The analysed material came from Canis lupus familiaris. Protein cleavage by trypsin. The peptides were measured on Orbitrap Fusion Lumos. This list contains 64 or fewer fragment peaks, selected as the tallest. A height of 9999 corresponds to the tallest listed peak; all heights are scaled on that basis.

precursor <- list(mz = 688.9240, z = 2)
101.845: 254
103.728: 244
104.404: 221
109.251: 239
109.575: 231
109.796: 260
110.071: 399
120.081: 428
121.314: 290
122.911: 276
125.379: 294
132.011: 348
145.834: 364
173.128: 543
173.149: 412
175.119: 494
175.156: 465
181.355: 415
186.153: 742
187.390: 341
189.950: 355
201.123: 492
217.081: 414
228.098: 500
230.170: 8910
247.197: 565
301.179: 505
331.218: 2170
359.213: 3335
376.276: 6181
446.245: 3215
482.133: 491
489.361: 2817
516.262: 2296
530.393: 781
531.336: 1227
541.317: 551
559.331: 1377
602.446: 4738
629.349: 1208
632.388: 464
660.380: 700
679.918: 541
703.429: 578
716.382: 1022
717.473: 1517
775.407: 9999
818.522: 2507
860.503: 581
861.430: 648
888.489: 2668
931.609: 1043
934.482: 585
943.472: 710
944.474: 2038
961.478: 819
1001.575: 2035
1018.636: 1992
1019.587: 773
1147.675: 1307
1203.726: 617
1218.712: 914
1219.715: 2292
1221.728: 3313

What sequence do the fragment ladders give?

The precursor m/z of 688.9240 at charge 2+ translates to a neutral mass of 1375.833 Da.

With water plus a proton (19.018) as the starting point, the y ladder from the C-terminus reads:
y1 376.276: +357.258 = K(+229.16)
y2 489.361: +113.085 = L/I
y3 602.446: +113.085 = L/I
y4 717.473: +115.027 = D
y5 818.522: +101.049 = T
y6 931.609: +113.087 = L/I
y7 1018.636: +87.027 = S
Step from the last y ion to MH+: 358.20 = E with the terminal +229.16

From a start of one proton (1.007), the b ions read from the N-terminal end:
b1 359.213: +358.206 = E with the terminal +229.16
b2 446.245: +87.032 = S
b3 559.331: +113.086 = L/I
b4 660.380: +101.049 = T
b5 775.407: +115.027 = D
b6 888.489: +113.082 = L/I
b7 1001.575: +113.086 = L/I
The last b ion falls 357.26 short of MH+ minus water, which corresponds to K(+229.16)

Matched to [TMT6plex]-ESITDIIK[TMT6plex], 1375.833 Da calc. The masses do not tell L from I, so that choice is not read from the ladders.

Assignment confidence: very strong
Peak assignments: 173.128 -> int(SI-CO) | 201.123 -> int(SI) | 217.081 -> int(TD) | 230.170 -> whole tag | 331.218 -> a1 | 359.213 -> b1 | 376.276 -> y1 | 446.245 -> b2 | 489.361 -> y2 | 531.336 -> a3 | 541.317 -> b3-H2O | 559.331 -> b3 | 602.446 -> y3 | 632.388 -> a4 | 660.380 -> b4 | 679.918 -> precursor-H2O^2+ | 717.473 -> y4 | 775.407 -> b5 | 818.522 -> y5 | 888.489 -> b6 | 931.609 -> y6 | 1001.575 -> b7 | 1018.636 -> y7